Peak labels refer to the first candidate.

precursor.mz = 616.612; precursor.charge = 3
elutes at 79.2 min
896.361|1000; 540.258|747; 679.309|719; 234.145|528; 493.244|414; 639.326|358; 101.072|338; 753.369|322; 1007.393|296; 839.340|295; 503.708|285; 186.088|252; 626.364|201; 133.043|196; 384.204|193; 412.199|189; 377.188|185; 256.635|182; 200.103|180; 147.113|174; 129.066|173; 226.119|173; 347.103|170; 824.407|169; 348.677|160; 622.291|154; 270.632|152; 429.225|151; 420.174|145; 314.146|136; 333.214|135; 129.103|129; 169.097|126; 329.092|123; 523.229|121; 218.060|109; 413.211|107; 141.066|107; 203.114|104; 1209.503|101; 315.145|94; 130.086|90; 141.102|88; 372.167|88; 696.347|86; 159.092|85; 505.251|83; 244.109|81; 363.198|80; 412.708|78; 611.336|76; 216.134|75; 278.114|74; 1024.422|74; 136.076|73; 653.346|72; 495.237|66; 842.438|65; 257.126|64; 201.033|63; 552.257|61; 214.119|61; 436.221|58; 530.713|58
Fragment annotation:
* 147.11 = y1 +K
* 234.15 = y2 +S
* 333.21 = y3 +V
* 493.24 = y4 +C[Carbamidomethyl]
* 622.29 = y5 +E
* 679.31 = y6 +G
* 839.34 = y7 +C[Carbamidomethyl]
* 420.17 = y7^2
* 896.36 = y8 +G
* 1024.42 = y9 +Q
* 1209.50 = y12 +GGA
* 169.10 = b2 +PA
* 226.12 = b3 +G
* 412.20 = b4 +W
* 540.26 = b5 +Q
* 639.33 = b6 +V
* 696.35 = b7 +G
* 753.37 = b8 +G
* 824.41 = b9 +A
* 129.10 = y1-H2O
* 130.09 = y1-NH3
* 216.13 = y2-H2O
* 1007.39 = y9-NH3
* 503.71 = y9-H2O^2
* 523.23 = b5-NH3
* 141.10 = a2
* 384.20 = a4
* 129.07 = internal AG
* 186.09 = internal QG
* 200.10 = internal AQ
* 214.12 = internal VGG
* 218.06 = internal GC[Carbamidomethyl]
* 244.11 = internal GW
* 257.13 = internal GAQ
* 314.15 = internal GGAQ
* 315.15 = internal WQ
* 329.09 = internal C[Carbamidomethyl]GE-H2O
* 347.10 = internal C[Carbamidomethyl]GE
* 372.17 = internal GWQ
* 101.07 = imm(Q)
* 133.04 = imm(C(cam))
* 159.09 = imm(W)
Plausible peptides: {"PAGWQVGGAQGC[Carbamidomethyl]GEC[Carbamidomethyl]VSK": 0.99}
Elemental formula: C76H118N24O26S2 | Calculated mass: 1846.8091 Da | Explained intensity: 81% | Order taken from the database: P1-A2

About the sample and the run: The sample was obtained from Homo sapiens. Sample details: material: colorectal tissue, microdissected cells (FFPE); clinical group: adenoma. Cleaved with trypsin. Ion dissociation was performed by HCD.